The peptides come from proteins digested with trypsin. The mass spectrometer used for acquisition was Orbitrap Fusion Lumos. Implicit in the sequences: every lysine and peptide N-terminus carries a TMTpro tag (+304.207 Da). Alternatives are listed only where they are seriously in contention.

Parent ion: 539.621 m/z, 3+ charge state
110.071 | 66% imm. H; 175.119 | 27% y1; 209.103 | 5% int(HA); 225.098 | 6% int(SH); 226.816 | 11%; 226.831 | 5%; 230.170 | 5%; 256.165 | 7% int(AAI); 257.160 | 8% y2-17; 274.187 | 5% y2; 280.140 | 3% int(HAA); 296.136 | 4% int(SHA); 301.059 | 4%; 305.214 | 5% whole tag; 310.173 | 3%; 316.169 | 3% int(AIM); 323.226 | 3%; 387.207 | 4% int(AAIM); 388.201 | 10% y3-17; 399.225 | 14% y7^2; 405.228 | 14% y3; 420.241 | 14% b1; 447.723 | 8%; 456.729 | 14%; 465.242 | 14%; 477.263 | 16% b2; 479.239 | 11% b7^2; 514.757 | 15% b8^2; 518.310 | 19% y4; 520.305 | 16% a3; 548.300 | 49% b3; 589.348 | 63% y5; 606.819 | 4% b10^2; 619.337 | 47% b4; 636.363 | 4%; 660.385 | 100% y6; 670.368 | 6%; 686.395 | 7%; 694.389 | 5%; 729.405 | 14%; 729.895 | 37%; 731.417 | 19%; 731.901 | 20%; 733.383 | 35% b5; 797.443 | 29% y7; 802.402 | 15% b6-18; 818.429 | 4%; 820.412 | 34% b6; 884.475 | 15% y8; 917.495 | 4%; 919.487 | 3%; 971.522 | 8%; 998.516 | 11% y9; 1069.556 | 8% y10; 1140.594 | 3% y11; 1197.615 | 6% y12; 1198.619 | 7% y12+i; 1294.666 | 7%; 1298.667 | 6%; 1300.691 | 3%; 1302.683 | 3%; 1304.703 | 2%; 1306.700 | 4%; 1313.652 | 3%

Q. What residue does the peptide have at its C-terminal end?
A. Arginine [R].

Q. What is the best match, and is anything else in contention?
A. {"DGAANSHAAIMVR": "99%"}

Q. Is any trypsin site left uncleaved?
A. The peptide contains none.

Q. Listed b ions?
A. b1, b2, b3, b4, b5, b6, b7, b8 and b10.